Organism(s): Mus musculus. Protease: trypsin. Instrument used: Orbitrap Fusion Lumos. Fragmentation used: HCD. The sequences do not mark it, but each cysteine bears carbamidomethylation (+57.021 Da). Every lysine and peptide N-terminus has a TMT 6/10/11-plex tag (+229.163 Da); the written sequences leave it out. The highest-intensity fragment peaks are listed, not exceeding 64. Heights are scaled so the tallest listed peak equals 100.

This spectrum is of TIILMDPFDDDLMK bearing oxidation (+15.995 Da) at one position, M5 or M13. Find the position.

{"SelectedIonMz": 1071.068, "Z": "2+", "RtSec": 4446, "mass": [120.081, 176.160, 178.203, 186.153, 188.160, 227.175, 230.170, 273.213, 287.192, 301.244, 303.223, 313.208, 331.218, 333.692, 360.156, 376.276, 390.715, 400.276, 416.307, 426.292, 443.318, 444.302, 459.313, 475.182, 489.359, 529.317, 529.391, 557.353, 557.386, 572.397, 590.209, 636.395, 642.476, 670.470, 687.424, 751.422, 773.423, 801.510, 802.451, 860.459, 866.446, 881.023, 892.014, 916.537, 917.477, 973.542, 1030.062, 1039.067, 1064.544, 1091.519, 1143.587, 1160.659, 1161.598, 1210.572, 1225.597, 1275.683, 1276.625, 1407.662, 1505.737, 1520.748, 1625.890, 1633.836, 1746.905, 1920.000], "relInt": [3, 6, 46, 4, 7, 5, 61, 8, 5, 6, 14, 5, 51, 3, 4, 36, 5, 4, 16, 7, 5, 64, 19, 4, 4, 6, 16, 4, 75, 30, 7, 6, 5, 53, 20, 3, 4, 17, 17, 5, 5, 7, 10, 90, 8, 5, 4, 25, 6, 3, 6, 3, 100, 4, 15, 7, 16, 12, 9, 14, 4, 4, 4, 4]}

The site that agrees with b5 at 801.510, b6 at 916.537 and y8 at 1225.597 is M13 and not M5. TIILMDPFDDDLM[Oxidation]K, modified at M13.

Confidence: confident
Peak annotations: 120.081 [F immonium] | 227.175 [II internal] | 230.170 [cleaved tag] | 303.223 [a1] | 331.218 [b1] | 360.156 [LMD internal] | 376.276 [y1] | 416.307 [a2] | 426.292 [b2-H2O] | 444.302 [b2] | 459.313 [y2-CH4SO] | 475.182 [DPFD internal] | 529.391 [a3] | 557.386 [b3] | 572.397 [y3-CH4SO] | 590.209 [PFDDD internal] | 636.395 [y3] | 642.476 [a4] | 670.470 [b4] | 687.424 [y4-CH4SO] | 751.422 [y4] | 801.510 [b5] | 802.451 [y5-CH4SO] | 866.446 [y5] | 916.537 [b6] | 917.477 [y6-CH4SO] | 1039.067 [precursor-CH4SO 2+] | 1064.544 [y7-CH4SO] | 1160.659 [b8] | 1161.598 [y8-CH4SO] | 1225.597 [y8] | 1275.683 [b9] | 1276.625 [y9-CH4SO] | 1407.662 [y10-CH4SO] | 1505.737 [b11] | 1520.748 [y11-CH4SO] | 1633.836 [y12-CH4SO]